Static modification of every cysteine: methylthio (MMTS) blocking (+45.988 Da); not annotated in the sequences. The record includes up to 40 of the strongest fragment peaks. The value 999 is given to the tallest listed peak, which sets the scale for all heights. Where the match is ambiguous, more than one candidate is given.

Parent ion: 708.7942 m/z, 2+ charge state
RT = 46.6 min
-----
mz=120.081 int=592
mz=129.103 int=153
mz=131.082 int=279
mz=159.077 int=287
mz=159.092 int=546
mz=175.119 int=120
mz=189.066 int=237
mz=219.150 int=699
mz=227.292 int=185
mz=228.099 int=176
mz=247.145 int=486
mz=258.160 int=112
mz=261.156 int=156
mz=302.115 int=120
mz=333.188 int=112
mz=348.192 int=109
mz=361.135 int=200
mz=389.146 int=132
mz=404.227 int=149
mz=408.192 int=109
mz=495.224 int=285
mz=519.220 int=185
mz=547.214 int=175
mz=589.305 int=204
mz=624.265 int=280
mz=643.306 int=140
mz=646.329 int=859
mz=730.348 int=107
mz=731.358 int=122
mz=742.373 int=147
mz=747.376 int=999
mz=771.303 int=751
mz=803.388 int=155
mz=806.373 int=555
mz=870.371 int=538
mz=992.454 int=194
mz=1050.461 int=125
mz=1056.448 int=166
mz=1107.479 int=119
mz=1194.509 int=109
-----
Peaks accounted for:
m/z 129.103: y1-18
m/z 131.082: a2
m/z 159.077: b2
m/z 159.092: W immonium
m/z 228.099: b3-18
m/z 261.156: y2
m/z 361.135: b4
m/z 389.146: int SDW
m/z 408.192: y3
m/z 495.224: y4
m/z 519.220: a5
m/z 547.214: b5
m/z 624.265: y5
m/z 771.303: y6
m/z 806.373: y7-64
m/z 870.371: y7
m/z 992.454: y8-64
m/z 1056.448: y8
m/z 1107.479: y9-64
m/z 1194.509: y10-64
Putative peptide: ASSDWVM(ox)ESM(ox)NK [confident]
Modifications: oxidation on M7 and oxidation on M10
Molecular formula: C57H89N15O23S2
Theoretical neutral mass: 1415.5697 Da
Precursor error: +2.9 ppm
Intensity explained: 48%
Bond coverage: 8 of 11
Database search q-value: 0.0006
Measured neutral mass: 1415.574 Da
Order not shown by the fragments: A1-S2, S3-D4, N11-K12

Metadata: The sample under study is from Arabidopsis thaliana. Sample details: strain: Col-0; material: seedlings, 7-day-old; extract: streptavidin pull-down of biotinylated proteins, on-bead trypsin digest. The protein sample was treated with trypsin for digestion. Which instrument and fragmentation? Orbitrap Exploris 480 and HCD.